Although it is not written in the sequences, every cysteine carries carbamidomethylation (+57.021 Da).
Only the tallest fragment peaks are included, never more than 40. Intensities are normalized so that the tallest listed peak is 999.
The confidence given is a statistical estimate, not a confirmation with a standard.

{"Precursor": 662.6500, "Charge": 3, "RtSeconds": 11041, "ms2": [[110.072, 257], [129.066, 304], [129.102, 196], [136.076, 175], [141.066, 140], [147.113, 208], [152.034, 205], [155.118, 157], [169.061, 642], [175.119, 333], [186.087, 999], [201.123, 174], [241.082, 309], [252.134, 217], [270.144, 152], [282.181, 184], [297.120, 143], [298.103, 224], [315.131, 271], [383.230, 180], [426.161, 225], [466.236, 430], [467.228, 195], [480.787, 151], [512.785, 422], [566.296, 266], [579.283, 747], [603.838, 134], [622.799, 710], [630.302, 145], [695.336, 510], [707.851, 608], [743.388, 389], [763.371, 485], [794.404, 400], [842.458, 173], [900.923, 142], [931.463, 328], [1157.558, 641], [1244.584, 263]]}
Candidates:
  GQEEQGLSPEHVEVYER: good
Modifications: none
Formula: C84H128N24O32
Error: +7.8 ppm
Matched intensity: 71%
Cleavages seen: 11 of 16
Protein's organism: Homo sapiens
Observed mass: 1984.928 Da
Peak annotations: 110.072 = immonium H; 136.076 = immonium Y; 169.061 = b2-NH3; 175.119 = y1; 186.087 = b2; 201.123 = LS internal; 297.120 = b3-H2O; 298.103 = b3-NH3; 315.131 = b3; 426.161 = b4-H2O; 466.236 = y7^2; 467.228 = y3; 566.296 = y4; 579.283 = y9^2; 622.799 = y10^2; 695.336 = y5; 707.851 = y12^2; 763.371 = y13-NH3^2; 794.404 = y6; 900.923 = y15^2; 931.463 = y7; 1157.558 = y9; 1244.584 = y10

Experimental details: The sample material stems from Homo sapiens. Recorded for this sample: material: ejaculated spermatozoa. Fragmentation used: HCD.